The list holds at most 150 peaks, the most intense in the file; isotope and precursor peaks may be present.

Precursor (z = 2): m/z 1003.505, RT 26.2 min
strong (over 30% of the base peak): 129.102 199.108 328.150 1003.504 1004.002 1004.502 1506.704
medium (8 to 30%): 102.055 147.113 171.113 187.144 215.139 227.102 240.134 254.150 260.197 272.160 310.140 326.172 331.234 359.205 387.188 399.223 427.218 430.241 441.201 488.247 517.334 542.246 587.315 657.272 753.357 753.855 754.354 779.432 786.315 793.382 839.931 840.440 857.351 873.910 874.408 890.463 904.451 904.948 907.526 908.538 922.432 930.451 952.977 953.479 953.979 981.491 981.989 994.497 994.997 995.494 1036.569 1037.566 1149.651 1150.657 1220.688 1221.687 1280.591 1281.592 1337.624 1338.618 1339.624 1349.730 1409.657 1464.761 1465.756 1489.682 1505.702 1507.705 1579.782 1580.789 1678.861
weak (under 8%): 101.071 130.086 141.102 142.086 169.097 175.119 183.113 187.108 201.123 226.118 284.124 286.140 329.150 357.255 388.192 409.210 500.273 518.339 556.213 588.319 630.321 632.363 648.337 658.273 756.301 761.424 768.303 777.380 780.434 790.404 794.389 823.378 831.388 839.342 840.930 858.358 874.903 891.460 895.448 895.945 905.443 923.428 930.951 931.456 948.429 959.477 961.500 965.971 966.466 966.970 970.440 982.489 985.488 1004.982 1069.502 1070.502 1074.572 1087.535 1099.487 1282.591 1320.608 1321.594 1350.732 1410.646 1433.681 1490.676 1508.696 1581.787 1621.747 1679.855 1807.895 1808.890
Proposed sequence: TPEVDDEALEKFDK[+58.0055]ALK (fair, 75%)
Neutral mass: 2004.995 Da
Interpreted peaks: immonium E = 102.06; y1-18 = 129.10; y1-17 = 130.09; y1 = 147.11; a2 = 171.11; b2 = 199.11; int PE = 227.10; y2 = 260.20; b3-18 = 310.14; int PEV = 326.17; b3 = 328.15; b3+i = 329.15; y3 = 331.23; a4 = 399.22; b4-18 = 409.21; b4 = 427.22; int PEVD = 441.20; y4 = 517.33; y4+i = 518.34; b5 = 542.25; y5 = 632.36; b6 = 657.27; b6+i = 658.27; y6-18 = 761.42; b7-18 = 768.30; y6 = 779.43; y6+i = 780.43; b7 = 786.32; y13^2 = 790.40; b8-18 = 839.34; y14^2 = 839.93; y14^2+i = 840.44; b8 = 857.35; b8+i = 858.36; b15^2 = 873.91; b15^2+i = 874.41; b15^2+2i = 874.90; y15-18^2 = 895.45; y15-18^2+i = 895.95; y15^2 = 904.45; y15^2+i = 904.95; y15^2+2i = 905.44; y7 = 907.53; b16^2 = 930.45; b16^2+i = 930.95; b16^2+2i = 931.46; y16^2 = 952.98; y16^2+i = 953.48; y16^2+2i = 953.98; b9 = 970.44; parent-18^2 = 994.50; parent-18^2+i = 995.00; parent-18^2+2i = 995.49; parent^2 = 1003.50; parent^2+i = 1004.00; parent^2+2i = 1004.50; y8 = 1036.57; y8+i = 1037.57; b10 = 1099.49; y9 = 1149.65; y9+i = 1150.66; y10 = 1220.69; y10+i = 1221.69; y11 = 1349.73; y11+i = 1350.73; y12 = 1464.76; y12+i = 1465.76; b13 = 1489.68; b13+i = 1490.68; y13 = 1579.78; y13+i = 1580.79; y13+2i = 1581.79; y14 = 1678.86; y14+i = 1679.86; y15 = 1807.90; y15+i = 1808.89

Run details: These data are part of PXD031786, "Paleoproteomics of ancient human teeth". The biological source of the sample is Homo sapiens. Conditions of this sample: material: ancient tooth. Protease used: trypsin. What were the spectra measured on? Orbitrap Exploris 480.